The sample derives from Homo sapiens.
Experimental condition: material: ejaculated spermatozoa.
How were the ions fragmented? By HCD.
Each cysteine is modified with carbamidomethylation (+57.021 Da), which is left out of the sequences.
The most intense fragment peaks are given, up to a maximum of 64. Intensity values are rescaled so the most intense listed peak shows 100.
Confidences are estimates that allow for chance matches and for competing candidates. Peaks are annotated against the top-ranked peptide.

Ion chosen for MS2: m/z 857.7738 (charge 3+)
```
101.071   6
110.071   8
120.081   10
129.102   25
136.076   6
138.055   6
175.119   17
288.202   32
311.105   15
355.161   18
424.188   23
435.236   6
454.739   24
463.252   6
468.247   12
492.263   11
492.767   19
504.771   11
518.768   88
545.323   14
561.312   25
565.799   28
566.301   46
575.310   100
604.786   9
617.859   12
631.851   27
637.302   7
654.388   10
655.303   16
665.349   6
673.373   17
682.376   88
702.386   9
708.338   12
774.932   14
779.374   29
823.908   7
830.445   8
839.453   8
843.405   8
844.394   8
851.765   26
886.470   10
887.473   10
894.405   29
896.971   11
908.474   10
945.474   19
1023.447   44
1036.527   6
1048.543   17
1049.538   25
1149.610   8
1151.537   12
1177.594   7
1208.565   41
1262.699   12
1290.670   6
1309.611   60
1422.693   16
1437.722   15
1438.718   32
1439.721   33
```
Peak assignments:
175.119,y1 +R
637.302,y5
708.338,y6 +A
779.374,y7 +A
894.405,y8 +D
1023.447,y9 +E
1151.537,y10 +K
1208.565,y11 +G
604.786,y11^2
1309.611,y12 +T
655.303,y12^2
1422.693,y13 +I
945.474,y17^2
545.323,b4
682.376,b5 +H
908.474,b7 +PE
454.739,b7^2
1036.527,b8 +Q
518.768,b8^2
1149.610,b9 +L
575.310,b9^2
1262.699,b10 +I
631.851,b10^2
774.932,b13^2 +TGK
839.453,b14^2 +E
896.971,b15^2 +D
823.908,y15-17^2
665.349,b5-17
566.301,b9-18^2
673.373,b11-18^2
830.445,b14-18^2
851.765,precursor-18^3
355.161,internal-PEQ
468.247,internal-PEQL
101.071,immonium Q
110.071,immonium H
120.081,immonium F
136.076,immonium Y
First choice: RQLFHPEQLITGKEDAANNYAR 99%
Modified residues: none | Chemical formula: C112H175N35O35 | Precursor mass error: +0.2 ppm | Explained intensity: 68% | Bonds covered: 14 of 21 | Order not fixed by the main ion series: R1-F4, P6-E7, N18-A21